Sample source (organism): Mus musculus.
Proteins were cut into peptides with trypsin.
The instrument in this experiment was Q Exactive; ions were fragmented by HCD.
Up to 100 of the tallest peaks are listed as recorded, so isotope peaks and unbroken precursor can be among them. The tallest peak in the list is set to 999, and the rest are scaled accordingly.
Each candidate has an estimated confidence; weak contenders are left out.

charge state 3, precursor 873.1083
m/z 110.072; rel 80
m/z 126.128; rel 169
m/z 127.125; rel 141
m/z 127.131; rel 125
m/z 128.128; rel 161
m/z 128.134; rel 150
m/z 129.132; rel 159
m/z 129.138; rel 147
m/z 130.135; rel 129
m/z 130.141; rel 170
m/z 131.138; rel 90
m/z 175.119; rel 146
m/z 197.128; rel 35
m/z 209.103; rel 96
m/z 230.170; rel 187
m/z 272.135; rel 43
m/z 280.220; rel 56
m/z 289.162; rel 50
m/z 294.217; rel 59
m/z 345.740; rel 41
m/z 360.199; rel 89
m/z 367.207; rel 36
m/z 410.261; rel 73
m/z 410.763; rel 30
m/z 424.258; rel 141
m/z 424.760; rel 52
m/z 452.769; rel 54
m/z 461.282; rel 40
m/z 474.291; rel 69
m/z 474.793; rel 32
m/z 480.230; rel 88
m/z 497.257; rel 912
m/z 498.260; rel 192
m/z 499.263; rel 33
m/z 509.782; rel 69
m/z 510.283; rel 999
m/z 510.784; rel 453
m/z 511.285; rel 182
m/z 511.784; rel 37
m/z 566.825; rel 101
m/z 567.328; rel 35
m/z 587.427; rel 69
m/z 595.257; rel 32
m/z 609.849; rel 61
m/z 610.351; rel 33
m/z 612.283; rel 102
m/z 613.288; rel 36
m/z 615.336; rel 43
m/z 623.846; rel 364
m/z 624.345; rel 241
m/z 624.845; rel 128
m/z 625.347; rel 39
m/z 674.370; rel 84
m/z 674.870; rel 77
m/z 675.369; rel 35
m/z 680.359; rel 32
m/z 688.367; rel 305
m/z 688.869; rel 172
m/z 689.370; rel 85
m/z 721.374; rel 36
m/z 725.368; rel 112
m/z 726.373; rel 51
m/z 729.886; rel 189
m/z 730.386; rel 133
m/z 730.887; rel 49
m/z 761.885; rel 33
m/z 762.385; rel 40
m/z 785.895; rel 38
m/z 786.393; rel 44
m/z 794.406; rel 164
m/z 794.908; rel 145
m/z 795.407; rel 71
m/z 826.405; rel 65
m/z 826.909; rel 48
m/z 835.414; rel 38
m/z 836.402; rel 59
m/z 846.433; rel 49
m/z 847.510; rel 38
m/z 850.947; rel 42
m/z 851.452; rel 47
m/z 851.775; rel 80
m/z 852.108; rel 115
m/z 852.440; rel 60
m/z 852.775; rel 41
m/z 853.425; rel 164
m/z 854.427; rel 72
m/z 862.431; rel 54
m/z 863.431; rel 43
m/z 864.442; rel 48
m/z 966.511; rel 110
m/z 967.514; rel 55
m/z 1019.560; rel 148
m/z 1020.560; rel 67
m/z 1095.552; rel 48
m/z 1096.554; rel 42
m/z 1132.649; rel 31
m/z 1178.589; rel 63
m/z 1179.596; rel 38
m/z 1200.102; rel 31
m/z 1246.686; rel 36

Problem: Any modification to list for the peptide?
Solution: Yes, the peptide is modified: a TMT 6/10/11-plex tag on the N-terminus, a TMT 6/10/11-plex tag on K1, oxidation on M9 and deamidation on N14.

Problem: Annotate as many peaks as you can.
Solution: 175.119 y1 +R, 289.162 y2 +N, 360.199 y3 +A, 497.257 y4 +H, 612.283 y5 +N(+0.98), 725.368 y6 +L, 853.425 y7 +Q, 966.511 y8 +I, 1095.552 y9 +E, 587.427 b1 +(+229.16)-K(+229.16), 294.217 b1(2+), 847.510 b3 +ME, 424.258 b3(2+), 452.769 b4(2+) +G, 1019.560 b5 +D, 510.283 b5(2+), 1132.649 b6 +L, 566.825 b6(2+), 1246.686 b7 +N, 623.846 b7(2+), 688.367 b8(2+) +E, 761.885 b9(2+) +M(+15.99), 826.405 b10(2+) +E, 272.135 y2-17, 480.230 y4-17, 595.257 y5-17, 836.402 y7-17, 1178.589 y10-64, 615.336 b7-17(2+), 851.775 precursor-64(3+), 209.103 internal HA, 110.072 immonium H, 230.170 tag ion, 126.128 tag reporter, 127.125 tag reporter, 127.131 tag reporter, 128.128 tag reporter, 128.134 tag reporter, 129.132 tag reporter, 129.138 tag reporter, 130.135 tag reporter, 130.141 tag reporter, 131.138 tag reporter, 424.760 b3(2+) isotope, 498.260 y4 isotope, 499.263 y4 2nd isotope, 510.784 b5(2+) isotope, 511.285 b5(2+) 2nd isotope, 511.784 b5(2+) 3rd isotope, 567.328 b6(2+) isotope, 613.288 y5 isotope, 624.345 b7(2+) isotope, 624.845 b7(2+) 2nd isotope, 625.347 b7(2+) 3rd isotope, 688.869 b8(2+) isotope, 689.370 b8(2+) 2nd isotope, 726.373 y6 isotope, 762.385 b9(2+) isotope, 826.909 b10(2+) isotope, 852.108 precursor-64(3+) isotope, 852.440 precursor-64(3+) 2nd isotope, 852.775 precursor-64(3+) 3rd isotope, 854.427 y7 isotope, 967.514 y8 isotope, 1020.560 b5 isotope, 1096.554 y9 isotope, 1179.596 y10-64 isotope

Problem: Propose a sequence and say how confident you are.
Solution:
1. (+229.16)-K(+229.16)MEGDLNEM(+15.99)EIQLN(+0.98)HANR, confident, 99%